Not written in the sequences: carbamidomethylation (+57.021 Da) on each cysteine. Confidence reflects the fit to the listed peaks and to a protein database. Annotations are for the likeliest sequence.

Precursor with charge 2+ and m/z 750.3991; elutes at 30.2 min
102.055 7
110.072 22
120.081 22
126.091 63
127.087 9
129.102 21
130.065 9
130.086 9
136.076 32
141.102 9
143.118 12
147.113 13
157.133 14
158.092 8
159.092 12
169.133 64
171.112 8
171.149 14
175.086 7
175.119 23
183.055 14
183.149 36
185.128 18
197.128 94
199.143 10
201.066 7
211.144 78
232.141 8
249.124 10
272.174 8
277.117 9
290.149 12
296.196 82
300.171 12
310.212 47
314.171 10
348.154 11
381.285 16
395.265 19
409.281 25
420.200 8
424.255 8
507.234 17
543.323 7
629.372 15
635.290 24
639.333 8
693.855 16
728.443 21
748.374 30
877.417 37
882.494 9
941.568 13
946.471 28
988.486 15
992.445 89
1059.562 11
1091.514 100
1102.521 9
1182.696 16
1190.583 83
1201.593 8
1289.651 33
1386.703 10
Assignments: {"y1 +R": 175.119, "y2 +G": 232.141, "y4 +GM": 420.200, "y5 +S": 507.234, "y6 +Q": 635.290, "y7 +I": 748.374, "y8 +E": 877.417, "y9 +D": 992.445, "y10 +V": 1091.514, "y11 +V": 1190.583, "y12 +V": 1289.651, "y13 +P": 1386.703, "y13^2": 693.855, "b2 +IP": 211.144, "b3 +V": 310.212, "b4 +V": 409.281, "y1-NH3": 158.092, "a2": 183.149, "a4": 381.285, "internal PV-CO": 169.133, "internal VV-CO": 171.149, "internal PV": 197.128, "internal VV": 199.143, "internal PVV": 296.196, "internal VVD": 314.171, "internal PVVV": 395.265, "internal PVVVDE": 639.333, "Imm-E": 102.055}
First choice: IPVVVDEIQSGMGR (confidence 0.99)
Share of listed intensity explained: 66%; Cleavages seen: 12 of 13; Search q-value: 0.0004; Protein match: Diaminobutyrate-pyruvate aminotransferase (SCO6279, Q93S10); Protein positions: 304-317; Protein's organism: Streptomyces coelicolor; Residues whose order the peaks leave open: G11-M12

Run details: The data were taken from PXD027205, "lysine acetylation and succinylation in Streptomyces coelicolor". The specimen is from Streptomyces coelicolor. Recorded for this sample: strain: M145; material: mycelium cells; medium: TSB with 50 mM glucose; time: log phase, 2 days. Protein digestion was performed with trypsin. Acquisition details: instrument Q Exactive HF-X, fragmentation HCD.